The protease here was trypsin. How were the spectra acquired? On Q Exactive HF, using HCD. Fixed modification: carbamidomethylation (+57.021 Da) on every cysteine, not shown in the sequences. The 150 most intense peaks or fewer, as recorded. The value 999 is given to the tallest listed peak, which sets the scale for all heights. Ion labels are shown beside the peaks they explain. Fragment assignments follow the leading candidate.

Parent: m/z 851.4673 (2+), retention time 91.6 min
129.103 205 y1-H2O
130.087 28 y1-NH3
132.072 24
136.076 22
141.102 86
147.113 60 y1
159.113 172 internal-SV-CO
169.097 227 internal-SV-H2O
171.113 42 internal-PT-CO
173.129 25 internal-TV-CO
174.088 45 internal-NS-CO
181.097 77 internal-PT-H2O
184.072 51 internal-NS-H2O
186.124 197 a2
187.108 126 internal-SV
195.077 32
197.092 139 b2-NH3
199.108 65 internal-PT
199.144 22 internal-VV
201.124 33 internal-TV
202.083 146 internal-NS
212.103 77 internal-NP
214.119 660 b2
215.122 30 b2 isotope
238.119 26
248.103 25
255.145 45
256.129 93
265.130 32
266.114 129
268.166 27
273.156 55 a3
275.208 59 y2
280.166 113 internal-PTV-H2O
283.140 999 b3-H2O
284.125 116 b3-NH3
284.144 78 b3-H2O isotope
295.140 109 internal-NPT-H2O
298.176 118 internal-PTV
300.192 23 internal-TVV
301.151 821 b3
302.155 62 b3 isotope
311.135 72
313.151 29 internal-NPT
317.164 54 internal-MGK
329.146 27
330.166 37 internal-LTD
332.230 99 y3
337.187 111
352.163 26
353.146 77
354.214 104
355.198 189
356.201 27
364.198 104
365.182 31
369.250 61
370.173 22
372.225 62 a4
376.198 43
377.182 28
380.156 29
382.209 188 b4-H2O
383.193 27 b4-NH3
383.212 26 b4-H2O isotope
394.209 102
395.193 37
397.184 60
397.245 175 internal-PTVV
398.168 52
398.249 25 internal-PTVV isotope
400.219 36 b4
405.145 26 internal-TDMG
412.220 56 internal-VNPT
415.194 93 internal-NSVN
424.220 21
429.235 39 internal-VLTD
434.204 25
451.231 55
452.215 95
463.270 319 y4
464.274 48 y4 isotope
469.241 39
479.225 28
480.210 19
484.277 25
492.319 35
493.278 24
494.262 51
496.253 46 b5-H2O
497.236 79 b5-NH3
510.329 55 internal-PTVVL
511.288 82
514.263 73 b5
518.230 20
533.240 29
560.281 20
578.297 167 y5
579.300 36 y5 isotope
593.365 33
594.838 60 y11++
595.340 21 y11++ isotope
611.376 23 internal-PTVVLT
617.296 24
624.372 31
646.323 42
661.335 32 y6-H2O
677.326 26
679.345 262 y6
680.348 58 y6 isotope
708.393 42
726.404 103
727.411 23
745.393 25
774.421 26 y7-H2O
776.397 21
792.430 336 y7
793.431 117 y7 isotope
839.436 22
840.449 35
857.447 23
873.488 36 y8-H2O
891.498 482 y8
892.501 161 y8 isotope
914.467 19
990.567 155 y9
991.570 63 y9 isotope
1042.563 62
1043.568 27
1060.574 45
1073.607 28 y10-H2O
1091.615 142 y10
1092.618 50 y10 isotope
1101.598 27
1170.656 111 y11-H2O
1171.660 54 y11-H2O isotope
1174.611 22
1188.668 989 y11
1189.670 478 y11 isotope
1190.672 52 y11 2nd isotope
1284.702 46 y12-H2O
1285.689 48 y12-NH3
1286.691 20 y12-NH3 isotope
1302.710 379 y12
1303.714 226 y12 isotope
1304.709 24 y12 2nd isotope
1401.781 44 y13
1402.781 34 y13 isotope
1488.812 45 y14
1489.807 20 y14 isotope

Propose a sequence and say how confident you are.
1. VNSVNPTVVLTDMGKK: very high, 99%

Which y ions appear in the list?
y1, y2, y3, y4, y5, y6, y7, y8, y9, y10, y11, y12, y13 and y14.